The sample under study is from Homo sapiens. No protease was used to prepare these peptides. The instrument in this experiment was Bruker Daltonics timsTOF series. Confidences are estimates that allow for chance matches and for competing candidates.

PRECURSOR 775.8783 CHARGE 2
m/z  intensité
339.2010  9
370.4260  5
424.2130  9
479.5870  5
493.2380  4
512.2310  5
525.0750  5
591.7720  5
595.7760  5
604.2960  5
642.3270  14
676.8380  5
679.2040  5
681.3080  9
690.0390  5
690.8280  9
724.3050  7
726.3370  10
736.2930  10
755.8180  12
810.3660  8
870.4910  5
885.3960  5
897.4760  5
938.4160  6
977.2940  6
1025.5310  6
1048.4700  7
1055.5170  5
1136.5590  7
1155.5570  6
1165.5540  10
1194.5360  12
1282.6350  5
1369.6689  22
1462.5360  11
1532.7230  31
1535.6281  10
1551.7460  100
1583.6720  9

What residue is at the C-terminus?
Tyrosine, symbol Y.

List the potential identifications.
VASVQQQRQEQSY, secure, 99%

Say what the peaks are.
1369.6689 = b12 | 1194.5360 = y9 | 726.3370 = y12^2+ | 339.2010 = b4-H2O | 690.8280 = y11^2+ | 810.3660 = y6 | 1048.4700 = y8-H2O | 1136.5590 = b10-H2O | 1025.5310 = b9 | 938.4160 = y7 | 897.4760 = b8 | 1282.6350 = b11

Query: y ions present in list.
y6, y7, y9, y11 and y12.

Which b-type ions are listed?
b8, b9, b11 and b12.

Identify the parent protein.
Perilipin-3 (PLIN3, O60664), residues 223 to 235.

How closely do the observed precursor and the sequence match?
Theoretical m/z = 775.8815, thus error = -4.1 ppm.